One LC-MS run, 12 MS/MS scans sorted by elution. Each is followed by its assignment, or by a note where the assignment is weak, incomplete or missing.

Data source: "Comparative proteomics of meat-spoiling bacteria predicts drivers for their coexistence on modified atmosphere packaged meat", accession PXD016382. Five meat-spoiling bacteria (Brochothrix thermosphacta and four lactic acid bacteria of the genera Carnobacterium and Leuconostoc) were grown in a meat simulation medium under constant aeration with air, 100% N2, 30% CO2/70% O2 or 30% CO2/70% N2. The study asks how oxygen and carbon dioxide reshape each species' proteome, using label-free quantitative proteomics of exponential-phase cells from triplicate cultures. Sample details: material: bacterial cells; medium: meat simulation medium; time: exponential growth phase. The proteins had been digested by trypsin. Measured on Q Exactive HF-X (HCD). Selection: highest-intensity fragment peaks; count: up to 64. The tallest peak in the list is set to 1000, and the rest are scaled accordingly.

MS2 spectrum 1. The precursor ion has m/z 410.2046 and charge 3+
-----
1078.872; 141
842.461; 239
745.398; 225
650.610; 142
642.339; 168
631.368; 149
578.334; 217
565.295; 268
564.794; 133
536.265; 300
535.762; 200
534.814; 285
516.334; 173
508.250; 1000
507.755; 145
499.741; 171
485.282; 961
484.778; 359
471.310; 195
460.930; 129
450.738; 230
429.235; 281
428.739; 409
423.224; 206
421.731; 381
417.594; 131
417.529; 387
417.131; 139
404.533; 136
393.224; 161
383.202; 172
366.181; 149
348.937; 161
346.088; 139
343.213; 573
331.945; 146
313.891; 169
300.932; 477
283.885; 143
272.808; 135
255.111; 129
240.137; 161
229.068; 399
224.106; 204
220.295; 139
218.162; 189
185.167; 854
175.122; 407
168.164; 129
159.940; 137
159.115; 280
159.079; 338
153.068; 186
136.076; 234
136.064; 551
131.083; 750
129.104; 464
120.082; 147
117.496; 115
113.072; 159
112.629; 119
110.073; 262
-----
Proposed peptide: unknown

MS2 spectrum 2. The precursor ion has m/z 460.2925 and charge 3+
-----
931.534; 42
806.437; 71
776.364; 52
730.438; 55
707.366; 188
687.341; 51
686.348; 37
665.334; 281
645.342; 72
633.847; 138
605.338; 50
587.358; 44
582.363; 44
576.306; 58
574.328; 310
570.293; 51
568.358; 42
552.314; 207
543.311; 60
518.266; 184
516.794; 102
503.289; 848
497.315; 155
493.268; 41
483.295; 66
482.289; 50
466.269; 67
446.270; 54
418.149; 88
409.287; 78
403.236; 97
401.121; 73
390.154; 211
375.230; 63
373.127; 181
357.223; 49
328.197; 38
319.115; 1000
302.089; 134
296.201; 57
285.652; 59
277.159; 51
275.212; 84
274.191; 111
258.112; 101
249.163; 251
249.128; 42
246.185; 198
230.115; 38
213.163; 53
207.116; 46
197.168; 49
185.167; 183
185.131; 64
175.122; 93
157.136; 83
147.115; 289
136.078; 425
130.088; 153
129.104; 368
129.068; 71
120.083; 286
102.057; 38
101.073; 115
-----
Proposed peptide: KKLIEQAAPPGVK, 0.35
Annotated peaks:
mz,ion
129.104,b2^2
130.088,y1-17
147.115,y1
246.185,y2
497.315,y5

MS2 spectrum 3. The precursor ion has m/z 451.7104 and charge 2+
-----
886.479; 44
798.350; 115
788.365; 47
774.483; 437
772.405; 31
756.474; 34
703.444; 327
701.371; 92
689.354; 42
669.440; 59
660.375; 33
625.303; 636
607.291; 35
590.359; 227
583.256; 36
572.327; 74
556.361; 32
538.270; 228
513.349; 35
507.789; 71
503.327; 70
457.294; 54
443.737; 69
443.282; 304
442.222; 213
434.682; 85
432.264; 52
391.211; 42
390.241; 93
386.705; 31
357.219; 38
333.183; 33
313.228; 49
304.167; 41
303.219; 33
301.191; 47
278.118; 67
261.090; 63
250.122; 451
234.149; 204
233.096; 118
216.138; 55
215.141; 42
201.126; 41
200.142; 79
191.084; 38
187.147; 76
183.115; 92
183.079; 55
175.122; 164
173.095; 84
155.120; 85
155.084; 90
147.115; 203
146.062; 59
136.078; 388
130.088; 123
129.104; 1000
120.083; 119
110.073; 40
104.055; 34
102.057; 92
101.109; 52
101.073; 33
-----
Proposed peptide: NYSSFER, 0.80
Annotated peaks:
mz,ion
102.057,E immonium
120.083,F immonium
136.078,Y immonium
175.122,y1
250.122,a2
261.090,b2-17
278.118,b2
304.167,y2
538.270,y4
607.291,y5-18
625.303,y5
788.365,y6
Probable co-eluting peptide: KAISLGVSK (2+), giving y1 147.115, b2 200.142, y2 234.149, b3 313.228, y4 390.241, y5 503.327, b5 513.349, y6 590.359, b7 669.440, y7 703.444, b8 756.474, y8 774.483

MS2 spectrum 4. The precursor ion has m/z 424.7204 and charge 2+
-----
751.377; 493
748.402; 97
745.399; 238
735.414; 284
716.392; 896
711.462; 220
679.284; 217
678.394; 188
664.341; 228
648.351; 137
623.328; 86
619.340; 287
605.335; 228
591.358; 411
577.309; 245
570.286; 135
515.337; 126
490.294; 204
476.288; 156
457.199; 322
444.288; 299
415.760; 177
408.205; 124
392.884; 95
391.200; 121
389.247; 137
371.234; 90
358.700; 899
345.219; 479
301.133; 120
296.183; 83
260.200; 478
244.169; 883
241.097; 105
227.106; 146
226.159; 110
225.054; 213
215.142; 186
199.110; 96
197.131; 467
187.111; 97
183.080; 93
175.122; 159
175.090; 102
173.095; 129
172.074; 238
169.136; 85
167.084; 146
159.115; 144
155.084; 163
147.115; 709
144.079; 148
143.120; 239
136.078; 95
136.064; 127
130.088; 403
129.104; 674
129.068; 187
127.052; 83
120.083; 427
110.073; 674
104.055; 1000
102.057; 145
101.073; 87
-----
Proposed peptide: EAAGMEIK, 0.90
Annotated peaks:
mz,ion
102.057,a1
104.055,M immonium
129.104,y1-18
130.088,y1-17
147.115,y1
173.095,a2
183.080,b2-18
260.200,y2
371.234,y3-18
389.247,y3
577.309,y5
648.351,y6
Probable co-eluting peptide: NGSFVTPK (2+), giving b2 172.074, y2 244.169, y3 345.219, y4 444.288, y5 591.358, y6 678.394, y7 735.414

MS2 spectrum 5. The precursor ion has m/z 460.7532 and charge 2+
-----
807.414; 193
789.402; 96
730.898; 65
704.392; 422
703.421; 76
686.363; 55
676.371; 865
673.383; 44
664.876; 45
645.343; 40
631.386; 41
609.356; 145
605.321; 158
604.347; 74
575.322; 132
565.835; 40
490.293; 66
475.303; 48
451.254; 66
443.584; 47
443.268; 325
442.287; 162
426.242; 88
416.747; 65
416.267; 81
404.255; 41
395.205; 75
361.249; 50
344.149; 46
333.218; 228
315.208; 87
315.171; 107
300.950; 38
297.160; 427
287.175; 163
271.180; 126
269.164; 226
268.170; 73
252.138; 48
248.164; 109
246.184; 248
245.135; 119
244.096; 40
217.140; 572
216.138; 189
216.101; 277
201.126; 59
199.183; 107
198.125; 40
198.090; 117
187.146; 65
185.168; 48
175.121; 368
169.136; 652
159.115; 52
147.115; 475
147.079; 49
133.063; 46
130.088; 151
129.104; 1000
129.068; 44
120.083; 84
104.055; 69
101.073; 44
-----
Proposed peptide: LMTDTLAR, 0.75
Annotated peaks:
mz,ion
104.055,M immonium
175.121,y1
217.140,a2
245.135,b2
395.205,y7-18^2
442.287,y4-18
443.268,y4-17
575.322,y5
676.371,y6
789.402,y7-18
807.414,y7

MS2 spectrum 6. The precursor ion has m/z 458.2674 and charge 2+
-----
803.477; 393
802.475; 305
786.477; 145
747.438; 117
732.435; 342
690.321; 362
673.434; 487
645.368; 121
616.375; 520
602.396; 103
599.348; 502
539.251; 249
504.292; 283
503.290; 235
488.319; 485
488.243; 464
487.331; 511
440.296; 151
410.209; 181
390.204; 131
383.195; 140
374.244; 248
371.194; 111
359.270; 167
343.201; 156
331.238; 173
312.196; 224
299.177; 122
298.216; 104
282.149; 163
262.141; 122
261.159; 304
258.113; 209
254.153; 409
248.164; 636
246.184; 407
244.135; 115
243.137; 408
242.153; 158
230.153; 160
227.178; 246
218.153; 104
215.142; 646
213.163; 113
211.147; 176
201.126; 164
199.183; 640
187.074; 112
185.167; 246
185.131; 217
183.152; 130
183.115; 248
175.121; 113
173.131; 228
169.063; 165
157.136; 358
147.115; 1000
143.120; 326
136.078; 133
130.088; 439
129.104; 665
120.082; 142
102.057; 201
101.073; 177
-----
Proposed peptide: EIGLEINK, 0.70; or LAVEEINK, 0.25
Another sequence also explains some of the peaks.
Annotated peaks for the leading candidate:
mz,ion
102.057,a1
129.104,y1-18
130.088,y1-17
147.115,y1
215.142,a2
243.137,b2
244.135,y2-17
261.159,y2
282.149,b3-18
374.244,y3
503.290,y4
599.348,y5-17
616.375,y5
786.477,y7
Probable co-eluting peptide: IEASAIIAK (2+), giving y2 218.153, y3 331.238, y6 602.396, y7 673.434, y8 802.475

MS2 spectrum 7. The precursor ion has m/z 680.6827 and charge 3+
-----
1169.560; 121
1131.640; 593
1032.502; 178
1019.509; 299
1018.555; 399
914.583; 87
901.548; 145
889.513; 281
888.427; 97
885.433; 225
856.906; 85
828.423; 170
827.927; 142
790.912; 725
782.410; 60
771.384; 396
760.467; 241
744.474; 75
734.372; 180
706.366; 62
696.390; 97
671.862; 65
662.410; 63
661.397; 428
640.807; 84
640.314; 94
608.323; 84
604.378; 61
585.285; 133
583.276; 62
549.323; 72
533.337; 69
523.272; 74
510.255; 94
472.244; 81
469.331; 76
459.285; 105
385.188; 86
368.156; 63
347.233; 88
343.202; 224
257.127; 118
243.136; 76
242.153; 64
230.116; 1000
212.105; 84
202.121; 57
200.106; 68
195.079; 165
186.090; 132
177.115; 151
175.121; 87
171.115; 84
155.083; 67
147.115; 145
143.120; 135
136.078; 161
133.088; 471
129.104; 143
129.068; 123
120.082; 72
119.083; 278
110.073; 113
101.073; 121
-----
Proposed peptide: no peptide assigned

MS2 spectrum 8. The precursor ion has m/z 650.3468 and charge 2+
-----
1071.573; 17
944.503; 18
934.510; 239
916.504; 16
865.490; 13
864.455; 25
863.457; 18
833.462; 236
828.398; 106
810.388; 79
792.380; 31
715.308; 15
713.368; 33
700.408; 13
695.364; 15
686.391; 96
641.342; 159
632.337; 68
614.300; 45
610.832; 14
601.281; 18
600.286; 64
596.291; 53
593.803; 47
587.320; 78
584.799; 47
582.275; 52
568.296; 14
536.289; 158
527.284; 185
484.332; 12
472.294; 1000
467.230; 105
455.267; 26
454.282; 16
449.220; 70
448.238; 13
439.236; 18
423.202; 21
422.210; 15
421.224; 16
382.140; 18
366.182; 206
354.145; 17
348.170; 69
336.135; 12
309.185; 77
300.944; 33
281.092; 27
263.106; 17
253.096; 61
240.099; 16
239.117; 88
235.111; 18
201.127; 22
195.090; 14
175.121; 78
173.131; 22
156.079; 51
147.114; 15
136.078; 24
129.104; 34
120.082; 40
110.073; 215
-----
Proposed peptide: not identified

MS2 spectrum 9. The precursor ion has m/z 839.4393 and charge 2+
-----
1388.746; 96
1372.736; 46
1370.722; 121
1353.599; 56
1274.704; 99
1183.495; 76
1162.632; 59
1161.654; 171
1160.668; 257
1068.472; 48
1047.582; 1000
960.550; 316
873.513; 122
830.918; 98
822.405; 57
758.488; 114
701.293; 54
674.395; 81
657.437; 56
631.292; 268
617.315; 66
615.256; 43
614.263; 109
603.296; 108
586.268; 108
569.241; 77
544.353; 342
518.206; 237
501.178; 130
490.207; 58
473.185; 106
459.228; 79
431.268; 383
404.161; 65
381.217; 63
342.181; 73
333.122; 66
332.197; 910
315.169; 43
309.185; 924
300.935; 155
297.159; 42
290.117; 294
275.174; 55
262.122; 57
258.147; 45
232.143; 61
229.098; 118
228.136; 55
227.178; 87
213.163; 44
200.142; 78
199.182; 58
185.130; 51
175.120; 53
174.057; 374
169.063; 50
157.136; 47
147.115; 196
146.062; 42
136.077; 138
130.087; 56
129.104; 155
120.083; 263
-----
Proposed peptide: no reliable match

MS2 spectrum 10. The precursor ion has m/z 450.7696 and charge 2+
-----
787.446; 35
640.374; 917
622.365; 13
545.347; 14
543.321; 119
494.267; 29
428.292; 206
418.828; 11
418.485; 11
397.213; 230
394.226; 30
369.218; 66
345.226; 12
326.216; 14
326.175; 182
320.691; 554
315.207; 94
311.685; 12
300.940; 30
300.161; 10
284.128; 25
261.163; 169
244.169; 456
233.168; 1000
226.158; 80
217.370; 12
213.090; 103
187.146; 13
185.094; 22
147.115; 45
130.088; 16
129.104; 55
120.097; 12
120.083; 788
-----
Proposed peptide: LFPDLAPK, 0.99
Annotated peaks:
mz,ion
120.083,F immonium
129.104,y1-18
130.088,y1-17
147.115,y1
185.094,int PD-28
213.090,int PD
226.158,y2-18
233.168,a2
244.169,y2
261.163,b2
300.161,int DLA
311.685,y6-18^2
315.207,y3
320.691,y6^2
326.175,int PDL
394.226,y7^2
397.213,int PDLA
428.292,y4
494.267,int PDLAP
543.321,y5
622.365,y6-18
640.374,y6
787.446,y7

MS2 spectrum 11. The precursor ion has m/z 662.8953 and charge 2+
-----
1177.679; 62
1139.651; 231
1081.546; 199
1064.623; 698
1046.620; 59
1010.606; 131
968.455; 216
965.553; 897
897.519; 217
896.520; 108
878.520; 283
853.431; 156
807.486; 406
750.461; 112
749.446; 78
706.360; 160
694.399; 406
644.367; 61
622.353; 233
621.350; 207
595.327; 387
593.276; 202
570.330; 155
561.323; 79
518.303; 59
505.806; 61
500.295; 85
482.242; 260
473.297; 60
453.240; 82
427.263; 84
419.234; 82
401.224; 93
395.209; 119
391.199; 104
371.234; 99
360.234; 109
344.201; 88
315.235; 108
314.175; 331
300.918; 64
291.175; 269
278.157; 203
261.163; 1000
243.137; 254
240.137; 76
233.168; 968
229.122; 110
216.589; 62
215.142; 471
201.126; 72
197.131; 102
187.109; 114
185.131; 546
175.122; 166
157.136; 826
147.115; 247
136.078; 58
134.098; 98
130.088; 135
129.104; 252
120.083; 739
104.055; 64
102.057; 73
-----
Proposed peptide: none found

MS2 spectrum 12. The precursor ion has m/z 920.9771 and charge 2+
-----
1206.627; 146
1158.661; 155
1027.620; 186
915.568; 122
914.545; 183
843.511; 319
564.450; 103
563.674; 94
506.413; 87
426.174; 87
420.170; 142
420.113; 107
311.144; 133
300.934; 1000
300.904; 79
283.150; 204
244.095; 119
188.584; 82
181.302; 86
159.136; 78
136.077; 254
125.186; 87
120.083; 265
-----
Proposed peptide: YFDQEMLAPLLLEMK, 0.90
Annotated peaks:
mz,ion
120.083,F immonium
136.077,Y immonium
283.150,a2
311.144,b2
426.174,b3
843.511,y7
914.545,y8
1027.620,y9
1158.661,y10